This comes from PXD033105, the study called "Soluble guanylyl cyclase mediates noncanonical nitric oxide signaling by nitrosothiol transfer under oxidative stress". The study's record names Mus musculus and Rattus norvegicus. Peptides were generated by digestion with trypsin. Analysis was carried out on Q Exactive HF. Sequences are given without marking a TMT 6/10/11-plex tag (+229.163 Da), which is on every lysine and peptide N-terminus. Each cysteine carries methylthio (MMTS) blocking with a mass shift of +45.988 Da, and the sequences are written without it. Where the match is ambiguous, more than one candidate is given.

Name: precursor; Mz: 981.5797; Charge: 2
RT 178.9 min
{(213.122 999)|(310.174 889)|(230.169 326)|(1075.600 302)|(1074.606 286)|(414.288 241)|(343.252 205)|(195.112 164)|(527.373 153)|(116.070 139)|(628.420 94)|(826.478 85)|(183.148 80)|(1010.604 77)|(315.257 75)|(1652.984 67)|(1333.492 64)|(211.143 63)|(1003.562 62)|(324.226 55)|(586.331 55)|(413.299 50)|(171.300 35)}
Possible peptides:
* IALTM(ox)DLAPLLLAAPPP [0.99]
Modifications: oxidation on M5
Elemental formula: C89[13C]4H157N18[15N]O24S
Theoretical neutral mass: 1961.1474 Da
Precursor error: -1.3 ppm
Share of listed intensity explained: 96%
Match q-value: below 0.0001
From protein: UPF0598 protein C8orf82 homolog (Q642A4)
Position in protein: 202-218
Measured neutral mass: 1961.145 Da
Fragment annotation: 116.070 y1+, 213.122 y2+, 310.174 y3+, 343.252 b1+, 414.288 b2+, 527.373 b3+, 628.420 b4+, 1003.562 b7+, 1074.606 b8+, 1652.984 b14+, 195.112 y2-H2O+, 826.478 b6-CH4SO+, 1010.604 b8-CH4SO+, 315.257 a1+, 183.148 int PL-CO, 211.143 int PL, 324.226 int PLL, 230.169 intact tag, 1075.600 b8+ isotope